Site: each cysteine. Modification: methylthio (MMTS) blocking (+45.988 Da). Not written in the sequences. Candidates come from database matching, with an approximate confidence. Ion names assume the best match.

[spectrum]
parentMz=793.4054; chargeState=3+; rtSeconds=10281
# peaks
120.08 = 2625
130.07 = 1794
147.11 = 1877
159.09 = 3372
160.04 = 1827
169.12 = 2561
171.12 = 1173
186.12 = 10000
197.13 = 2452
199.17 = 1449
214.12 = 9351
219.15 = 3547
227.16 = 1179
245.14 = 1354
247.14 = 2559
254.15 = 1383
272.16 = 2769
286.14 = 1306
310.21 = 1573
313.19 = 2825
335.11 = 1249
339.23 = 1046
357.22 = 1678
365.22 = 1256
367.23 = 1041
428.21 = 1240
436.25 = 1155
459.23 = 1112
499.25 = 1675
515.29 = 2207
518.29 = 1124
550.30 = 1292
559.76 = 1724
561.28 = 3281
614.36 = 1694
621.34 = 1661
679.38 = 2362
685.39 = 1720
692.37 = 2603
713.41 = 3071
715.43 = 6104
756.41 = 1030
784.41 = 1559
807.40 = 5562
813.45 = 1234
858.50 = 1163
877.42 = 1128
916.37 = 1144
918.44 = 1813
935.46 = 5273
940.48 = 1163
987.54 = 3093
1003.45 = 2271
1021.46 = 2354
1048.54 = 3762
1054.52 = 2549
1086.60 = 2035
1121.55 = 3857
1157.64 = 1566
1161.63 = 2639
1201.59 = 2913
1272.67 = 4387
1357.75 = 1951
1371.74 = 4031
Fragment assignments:
147.11	y1
365.22	y3
550.30	y5
621.34	y6
692.37	y7
807.40	y8
935.46	y9
1048.54	y10
1161.63	y11
1357.75	y13
679.38	y13++
247.14	b2
1021.46	b9
918.44	y9-NH3
1003.45	b9-H2O
286.14	int(EGV)
310.21	int(PVL)
428.21	int(LQDA)
120.08	immonium F
159.09	immonium W
Sequence: VFTEGVDSWPVLLQDAANAFAK (confidence 0.99)
Modifications: none
Molecular formula: C110H164N26O33
Share of listed intensity explained: 32%
Backbone bonds with an ion: 11 of 21
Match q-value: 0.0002
Measured neutral mass: 2377.194 Da

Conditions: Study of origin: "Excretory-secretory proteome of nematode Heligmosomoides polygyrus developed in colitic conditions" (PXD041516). This sample is of Heligmosomoides polygyrus bakeri origin. Protein digestion was performed with trypsin. Mass spectrometer: LTQ Orbitrap Elite.